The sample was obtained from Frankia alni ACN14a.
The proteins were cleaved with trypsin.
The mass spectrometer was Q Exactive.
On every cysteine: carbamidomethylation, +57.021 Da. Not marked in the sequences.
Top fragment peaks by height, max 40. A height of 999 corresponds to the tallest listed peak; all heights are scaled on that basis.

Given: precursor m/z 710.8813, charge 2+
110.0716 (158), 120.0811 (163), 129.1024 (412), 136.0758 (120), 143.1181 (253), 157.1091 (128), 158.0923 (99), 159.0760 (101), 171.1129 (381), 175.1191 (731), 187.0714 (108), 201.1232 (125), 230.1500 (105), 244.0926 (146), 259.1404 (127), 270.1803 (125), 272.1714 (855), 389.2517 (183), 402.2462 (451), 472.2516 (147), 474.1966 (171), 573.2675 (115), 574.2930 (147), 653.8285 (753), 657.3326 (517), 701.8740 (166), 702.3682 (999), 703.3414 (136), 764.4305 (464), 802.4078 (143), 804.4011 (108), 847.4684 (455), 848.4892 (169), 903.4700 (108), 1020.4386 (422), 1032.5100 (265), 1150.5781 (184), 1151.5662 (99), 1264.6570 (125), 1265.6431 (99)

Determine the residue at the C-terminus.
Arginine, symbol R.

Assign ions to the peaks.
  175.1191 y1 +R
  389.2517 y3 +IT
  764.4305 y6 +FVE
  1264.6570 y12
  657.3326 b7
  804.4011 b8 +F
  903.4700 b9 +V
  1032.5100 b10 +E
  157.1091 y1-H2O
  158.0923 y1-NH3
  259.1404 y2-NH3
  701.8740 prec-H2O²⁺
  702.3682 prec-NH3²⁺
  120.0811 immonium F

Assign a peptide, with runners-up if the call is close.
RGASVADFVEITR
Match probability: 99%